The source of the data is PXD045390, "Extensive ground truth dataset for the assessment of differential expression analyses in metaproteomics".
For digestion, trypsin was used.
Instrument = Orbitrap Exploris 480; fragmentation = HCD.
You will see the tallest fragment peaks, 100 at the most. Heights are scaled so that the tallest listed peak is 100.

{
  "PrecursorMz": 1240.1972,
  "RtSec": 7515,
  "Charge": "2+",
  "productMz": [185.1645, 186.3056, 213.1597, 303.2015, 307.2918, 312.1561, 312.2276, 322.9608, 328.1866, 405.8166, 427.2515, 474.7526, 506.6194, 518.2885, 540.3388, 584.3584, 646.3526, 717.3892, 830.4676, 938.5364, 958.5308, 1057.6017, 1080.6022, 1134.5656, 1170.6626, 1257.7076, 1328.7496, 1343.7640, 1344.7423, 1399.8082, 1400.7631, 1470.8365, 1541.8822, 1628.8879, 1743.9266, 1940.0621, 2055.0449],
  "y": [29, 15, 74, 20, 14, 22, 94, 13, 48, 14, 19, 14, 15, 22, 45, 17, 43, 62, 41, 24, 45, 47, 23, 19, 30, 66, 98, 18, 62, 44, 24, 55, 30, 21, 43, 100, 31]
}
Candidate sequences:
1. VIVLDPVDSAAAASLVQLAQSQGVK (firm, 99%)
Modified residues: none | Calculated mass: 2478.3694 Da | Error: +4.2 ppm | Share of listed intensity explained: 83% | Backbone bonds with an ion: 19 of 24 | Precursor neutral mass: 2478.380 Da | Stretches of unproven order: V1-I2, P6-V7, S21-Q22, G23-K25
Ion assignments: y3 303.2015, y5 518.2885, y6 646.3526, y7 717.3892, y8 830.4676, y9 958.5308, y10 1057.6017, y11 1170.6626, y12 1257.7076, y13 1328.7496, y14 1399.8082, y15 1470.8365, y16 1541.8822, y17 1628.8879, y18 1743.9266, y20 1940.0621, y21 2055.0449, b2 213.1597, b3 312.2276, b5 540.3388, b9 938.5364, b11 1080.6022, a2 185.1645, int DPV 312.1561, int VLD 328.1866